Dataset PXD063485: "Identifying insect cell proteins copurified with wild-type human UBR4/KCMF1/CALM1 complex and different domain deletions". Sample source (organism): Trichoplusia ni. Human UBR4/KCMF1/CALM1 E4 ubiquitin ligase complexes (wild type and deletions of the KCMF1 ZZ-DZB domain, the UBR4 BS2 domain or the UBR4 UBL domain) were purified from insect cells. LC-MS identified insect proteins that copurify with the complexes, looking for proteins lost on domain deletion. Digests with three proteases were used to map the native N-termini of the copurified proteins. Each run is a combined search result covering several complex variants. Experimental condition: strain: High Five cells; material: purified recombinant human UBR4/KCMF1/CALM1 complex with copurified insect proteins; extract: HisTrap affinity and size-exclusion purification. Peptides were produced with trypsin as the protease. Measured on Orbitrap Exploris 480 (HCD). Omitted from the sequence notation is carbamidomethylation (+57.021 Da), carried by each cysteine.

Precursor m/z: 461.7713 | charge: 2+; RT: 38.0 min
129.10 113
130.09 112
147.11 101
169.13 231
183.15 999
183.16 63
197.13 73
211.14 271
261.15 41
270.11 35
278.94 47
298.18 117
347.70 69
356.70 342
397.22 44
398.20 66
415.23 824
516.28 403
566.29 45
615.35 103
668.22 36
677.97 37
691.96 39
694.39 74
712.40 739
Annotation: 129.10: y1-H2O, 130.09: y1-NH3, 147.11: y1, 169.13: internal PV-CO, 183.15: a2, 197.13: internal PV, 211.14: b2, 261.15: y2, 298.18: internal PVT, 347.70: y7-H2O(2+), 356.70: y7(2+), 397.22: y4-H2O, 398.20: y4-NH3, 415.23: y4, 516.28: y5, 566.29: internal PVTPGN, 615.35: y6, 694.39: y7-H2O, 712.40: y7
Peptide call: PLPVTPGNK
Estimated confidence: high
Alternatives: none close
Mods: none
Theoretical neutral mass: 921.5284 Da
Precursor error: -0.3 ppm
Intensity explained: 95%
Backbone bonds with an ion: 6 of 8
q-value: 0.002
Protein: Death-inducer obliterator 1 (LOC113501928, A0A7E5WEA6)
Taxon: Trichoplusia ni
Stretches of unproven order: P1-L2, P6-G7